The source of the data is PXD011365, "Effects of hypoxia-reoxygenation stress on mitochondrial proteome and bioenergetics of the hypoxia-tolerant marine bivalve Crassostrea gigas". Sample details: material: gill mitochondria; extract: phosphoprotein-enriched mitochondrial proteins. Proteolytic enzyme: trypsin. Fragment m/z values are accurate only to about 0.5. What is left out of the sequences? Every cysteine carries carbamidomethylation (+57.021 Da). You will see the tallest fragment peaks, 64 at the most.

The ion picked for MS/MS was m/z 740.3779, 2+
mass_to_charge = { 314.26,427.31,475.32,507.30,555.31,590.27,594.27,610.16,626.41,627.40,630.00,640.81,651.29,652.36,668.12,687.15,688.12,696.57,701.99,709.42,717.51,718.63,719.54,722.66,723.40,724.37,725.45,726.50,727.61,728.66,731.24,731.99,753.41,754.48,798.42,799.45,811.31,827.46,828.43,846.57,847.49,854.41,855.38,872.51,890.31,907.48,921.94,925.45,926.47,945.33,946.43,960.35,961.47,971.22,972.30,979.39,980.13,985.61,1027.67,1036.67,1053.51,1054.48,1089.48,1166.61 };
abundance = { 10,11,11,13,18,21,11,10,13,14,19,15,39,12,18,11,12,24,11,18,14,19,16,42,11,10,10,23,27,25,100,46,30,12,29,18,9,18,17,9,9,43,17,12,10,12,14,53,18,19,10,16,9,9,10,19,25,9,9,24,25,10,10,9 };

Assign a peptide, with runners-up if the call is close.
IAELQATYDNSVR (very high)

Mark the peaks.
m/z 731.24: parent-H2O(2+)
m/z 925.45: y8
m/z 854.41: y7
m/z 753.41: y6
m/z 1053.51: y9
m/z 590.27: y5
m/z 926.47: y8 isotope
m/z 555.31: b5
m/z 709.42: b7-H2O
m/z 855.38: y7 isotope
m/z 626.41: b6
m/z 872.51: b8-H2O
m/z 907.48: y8-H2O
m/z 754.48: y6 isotope
m/z 475.32: y4
m/z 427.31: b4
m/z 1054.48: y9 isotope
m/z 314.26: b3
m/z 1166.61: y10

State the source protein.
Dynein heavy chain 6, axonemal (CGI_10020015, K1QKN4), residues 2889 to 2901 (shared; other genes: 3).

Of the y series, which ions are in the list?
y4, y5, y6, y7, y8, y9 and y10.